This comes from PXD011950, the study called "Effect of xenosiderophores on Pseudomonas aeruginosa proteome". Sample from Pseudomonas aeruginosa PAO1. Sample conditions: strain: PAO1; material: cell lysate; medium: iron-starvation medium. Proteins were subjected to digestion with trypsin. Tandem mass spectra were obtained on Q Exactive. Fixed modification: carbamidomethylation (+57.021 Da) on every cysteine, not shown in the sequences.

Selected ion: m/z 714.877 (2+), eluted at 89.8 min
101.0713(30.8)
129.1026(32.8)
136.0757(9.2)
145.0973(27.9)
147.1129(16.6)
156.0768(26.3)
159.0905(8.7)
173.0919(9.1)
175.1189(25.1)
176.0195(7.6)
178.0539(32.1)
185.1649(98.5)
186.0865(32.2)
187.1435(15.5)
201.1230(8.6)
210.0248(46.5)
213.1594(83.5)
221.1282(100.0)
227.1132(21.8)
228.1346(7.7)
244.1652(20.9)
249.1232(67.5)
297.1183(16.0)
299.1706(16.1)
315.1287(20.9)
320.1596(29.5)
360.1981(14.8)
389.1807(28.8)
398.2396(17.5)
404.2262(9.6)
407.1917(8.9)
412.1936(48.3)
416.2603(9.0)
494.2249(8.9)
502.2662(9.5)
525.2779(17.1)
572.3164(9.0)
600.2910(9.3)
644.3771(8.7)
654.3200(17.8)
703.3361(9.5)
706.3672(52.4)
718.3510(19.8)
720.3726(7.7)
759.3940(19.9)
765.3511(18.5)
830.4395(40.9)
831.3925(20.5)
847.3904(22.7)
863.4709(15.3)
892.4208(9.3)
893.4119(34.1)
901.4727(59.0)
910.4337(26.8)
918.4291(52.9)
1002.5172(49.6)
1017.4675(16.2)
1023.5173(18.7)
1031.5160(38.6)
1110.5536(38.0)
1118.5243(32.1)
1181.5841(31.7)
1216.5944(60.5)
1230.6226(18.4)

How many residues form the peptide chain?
The peptide is 13 residues long.

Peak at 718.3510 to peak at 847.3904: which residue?
Subtraction gives 129.0394, which matches the residue mass of glutamate (E) (129.0426).

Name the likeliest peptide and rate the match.
  IVGQLAENAEAWK (almost certain, 99%)

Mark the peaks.
147.1129 -> y1, 404.2262 -> y3, 718.3510 -> y6, 847.3904 -> y7, 918.4291 -> y8, 1031.5160 -> y9, 1216.5944 -> y11, 213.1594 -> b2, 398.2396 -> b4, 129.1026 -> y1-H2O, 600.2910 -> y11-NH3++, 185.1649 -> a2, 706.3672 -> p-NH3++, 297.1183 -> int. AEN-H2O, 299.1706 -> int. GQL, 315.1287 -> int. AEN, 101.0713 -> immonium Q, 159.0905 -> immonium W
Apparently also in the isolation window: TFASIQQEIGQAH (2+, m/z 715.35): 156.0768 -> y1, 227.1132 -> y2, 249.1232 -> b2, 320.1596 -> b3, 407.1917 -> b4, 412.1936 -> y4, 525.2779 -> y5, 654.3200 -> y6, 910.4337 -> y8, 1023.5173 -> y9, 1110.5536 -> y10, 1181.5841 -> y11